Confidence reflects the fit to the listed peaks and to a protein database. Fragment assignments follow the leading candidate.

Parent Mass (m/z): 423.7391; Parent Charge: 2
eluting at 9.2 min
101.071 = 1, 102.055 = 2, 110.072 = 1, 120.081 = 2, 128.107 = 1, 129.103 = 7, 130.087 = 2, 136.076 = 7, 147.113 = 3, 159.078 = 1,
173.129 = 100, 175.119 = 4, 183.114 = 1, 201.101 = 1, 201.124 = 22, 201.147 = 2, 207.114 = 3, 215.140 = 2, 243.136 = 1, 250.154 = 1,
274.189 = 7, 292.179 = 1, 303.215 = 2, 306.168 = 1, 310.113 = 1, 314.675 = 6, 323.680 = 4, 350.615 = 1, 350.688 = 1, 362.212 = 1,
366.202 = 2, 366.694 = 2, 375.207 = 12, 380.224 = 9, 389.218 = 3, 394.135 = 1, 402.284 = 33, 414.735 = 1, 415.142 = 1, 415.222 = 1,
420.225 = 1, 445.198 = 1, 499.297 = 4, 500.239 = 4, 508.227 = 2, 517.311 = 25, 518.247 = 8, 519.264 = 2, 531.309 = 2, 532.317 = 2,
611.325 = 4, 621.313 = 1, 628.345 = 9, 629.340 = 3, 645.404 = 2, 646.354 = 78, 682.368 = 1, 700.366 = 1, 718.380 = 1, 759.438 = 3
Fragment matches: 147.113 y1+ | 303.215 y2+ | 402.284 y3+ | 517.311 y4+ | 646.354 y5+ | 323.680 y5++ | 759.438 y6+ | 380.224 y6++ | 201.124 b2+ | 445.198 b4+ | 700.366 b6+ | 350.688 b6++ | 129.103 y1-H2O+ | 130.087 y1-NH3+ | 499.297 y4-H2O+ | 250.154 y4-H2O++ | 628.345 y5-H2O+ | 314.675 y5-H2O++ | 183.114 b2-H2O+ | 173.129 a2+ | 414.735 precursor-H2O++ | 415.222 precursor-NH3++ | 215.140 int. LE-CO | 243.136 int. LE | 102.055 imm E
Interpretation: SLEDVRK (prob. 0.99)
PTMs: none | Chemical formula: C35H63N11O13 | Mass error: +3.5 ppm | Matched intensity: 78% | Backbone bonds with an ion: 6 of 6 | Neutral mass: 845.464 Da

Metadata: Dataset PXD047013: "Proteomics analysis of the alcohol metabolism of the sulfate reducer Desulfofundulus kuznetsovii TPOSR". Source organism: Desulfofundulus sp. TPOSR. Sample conditions: strain: TPOSR (DSM 110707); genome: GCF_011393055.1; material: cells; treatment: lactate (20 mM) as electron donor; time: mid-exponential phase. Digest: trypsin. The fragmentation method was HCD, and the measurements were made on Orbitrap Exploris 480.